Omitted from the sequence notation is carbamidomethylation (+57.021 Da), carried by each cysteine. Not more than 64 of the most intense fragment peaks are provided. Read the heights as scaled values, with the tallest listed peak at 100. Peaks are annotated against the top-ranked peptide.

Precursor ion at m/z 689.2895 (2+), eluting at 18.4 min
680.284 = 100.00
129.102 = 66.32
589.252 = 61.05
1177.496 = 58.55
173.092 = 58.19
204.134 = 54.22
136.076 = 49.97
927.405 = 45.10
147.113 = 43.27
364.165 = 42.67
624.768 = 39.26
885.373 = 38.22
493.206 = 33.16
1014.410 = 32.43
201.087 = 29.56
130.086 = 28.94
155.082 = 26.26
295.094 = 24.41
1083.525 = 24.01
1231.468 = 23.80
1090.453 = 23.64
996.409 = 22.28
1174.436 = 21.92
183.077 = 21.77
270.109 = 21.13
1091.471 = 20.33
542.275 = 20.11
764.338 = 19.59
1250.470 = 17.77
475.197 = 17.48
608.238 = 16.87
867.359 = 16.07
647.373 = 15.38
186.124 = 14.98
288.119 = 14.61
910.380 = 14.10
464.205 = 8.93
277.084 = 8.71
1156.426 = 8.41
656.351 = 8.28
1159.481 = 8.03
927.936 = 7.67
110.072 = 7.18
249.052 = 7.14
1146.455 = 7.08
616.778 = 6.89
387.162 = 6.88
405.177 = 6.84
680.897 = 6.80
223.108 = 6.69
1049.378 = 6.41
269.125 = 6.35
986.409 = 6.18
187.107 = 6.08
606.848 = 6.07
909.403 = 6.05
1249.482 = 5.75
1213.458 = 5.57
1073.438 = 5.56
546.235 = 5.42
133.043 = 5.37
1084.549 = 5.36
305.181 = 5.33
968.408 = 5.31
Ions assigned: y1 +K (147.113) | y2 +G (204.134) | y3 +C (364.165) | y4 +E (493.206) | y5 +D (608.238) | y6 +R (764.338) | y7 +Y (927.405) | y7 2+ (464.205) | y8 +Y (1090.453) | y9 +S (1177.496) | y9 2+ (589.252) | y10 2+ +A (624.768) | b2 +EA (201.087) | b3 +S (288.119) | b7 (885.373) | b8 +E (1014.410) | b9 +C (1174.436) | b10 +G (1231.468) | y1-H2O (129.102) | y1-NH3 (130.086) | y2-H2O (186.124) | y2-NH3 (187.107) | y4-H2O (475.197) | y7-NH3 (910.380) | y8-NH3 (1073.438) | y9-H2O (1159.481) | b2-H2O (183.077) | b3-H2O (270.109) | b7-H2O (867.359) | b8-H2O (996.409) | b9-H2O (1156.426) | b10-H2O (1213.458) | a2 (173.092) | a9 (1146.455) | parent-H2O 2+ (680.284) | imm. C(cam) (133.043) | imm. Y (136.076)
Interpretation: EASYYRDECGK
Posterior probability: 99%
Chemical formula: C57H84N16O22S
Monoisotopic mass: 1376.5667 Da
Precursor error: -1.6 ppm
Share of listed intensity explained: 79%
Neutral mass: 1376.564 Da
Order not fixed by the main ion series: none

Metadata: Species of origin: Homo sapiens. Recorded for this sample: strain: U2OS; treatment: untreated; time: 0 h; extract: His10-SUMO-2 conjugate purification (denaturing). The proteins were cleaved with trypsin. Fragmentation = HCD.